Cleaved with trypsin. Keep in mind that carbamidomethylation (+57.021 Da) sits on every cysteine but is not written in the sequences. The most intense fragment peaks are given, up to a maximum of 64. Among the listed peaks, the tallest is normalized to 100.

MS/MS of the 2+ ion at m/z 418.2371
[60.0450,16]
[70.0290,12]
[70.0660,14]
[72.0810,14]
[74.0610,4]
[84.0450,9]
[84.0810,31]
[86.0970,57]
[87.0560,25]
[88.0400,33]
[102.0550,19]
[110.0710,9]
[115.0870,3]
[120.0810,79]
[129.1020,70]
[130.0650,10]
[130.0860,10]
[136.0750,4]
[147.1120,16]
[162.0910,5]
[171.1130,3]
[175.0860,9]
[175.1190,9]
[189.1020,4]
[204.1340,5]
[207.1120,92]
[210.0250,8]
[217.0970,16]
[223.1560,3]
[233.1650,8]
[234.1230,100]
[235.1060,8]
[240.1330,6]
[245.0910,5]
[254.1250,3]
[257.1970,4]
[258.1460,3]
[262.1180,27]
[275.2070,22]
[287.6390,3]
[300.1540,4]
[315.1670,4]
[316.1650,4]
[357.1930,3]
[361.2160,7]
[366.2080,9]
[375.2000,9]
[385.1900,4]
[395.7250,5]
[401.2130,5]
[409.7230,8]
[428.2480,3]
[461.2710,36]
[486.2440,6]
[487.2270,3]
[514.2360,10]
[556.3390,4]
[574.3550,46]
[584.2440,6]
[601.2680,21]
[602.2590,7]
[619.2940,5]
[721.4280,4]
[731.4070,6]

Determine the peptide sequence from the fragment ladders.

Converting the precursor at m/z 418.2371 (2+) to neutral mass gives 834.460 Da.

For the y series, read from the C-terminus and start from water plus a proton (19.018):
y1 147.1120: +128.0942 = K
y2 275.2070: +128.0950 = K
y(n) 461.2710: +186.0640 = a gap, perhaps W, or A + D, or E + G
y(n) 574.3550: +113.0840 = L/I
y(n) 721.4280: +147.0730 = F
Remainder from the last y ion to MH+: 114.04 = N

We read the b series from the N-terminus, starting from a proton (1.007):
b2 262.1180: +261.1107 = a gap, perhaps F + N
b3 375.2000: +113.0820 = L/I

Putting the steps together: NFL[gap 186.0640]KK. This is not a full sequence. L = Leu or Ile.

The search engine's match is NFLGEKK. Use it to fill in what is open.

Gap 186.0640 -> GE (186.064)
The peptide's calculated mass is 834.460 Da.

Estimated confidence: confident
Peak assignments: 84.0450 E-H2O immonium; 84.0810 K-NH3 immonium; 86.0970 L/I immonium; 87.0560 a1; 102.0550 E immonium; 120.0810 F immonium; 129.1020 y1-H2O; 130.0860 y1-NH3; 147.1120 y1; 171.1130 internal LG; 234.1230 a2; 240.1330 internal EK-H2O; 245.0910 b2-NH3; 257.1970 y2-H2O; 258.1460 internal EK; 262.1180 b2; 275.2070 y2; 300.1540 internal LGE; 315.1670 internal GEK; 357.1930 b3-H2O; 361.2160 y6 2+; 375.2000 b3; 409.7230 precursor-NH3 2+; 428.2480 internal LGEK; 461.2710 y4; 556.3390 y5-H2O; 574.3550 y5; 721.4280 y6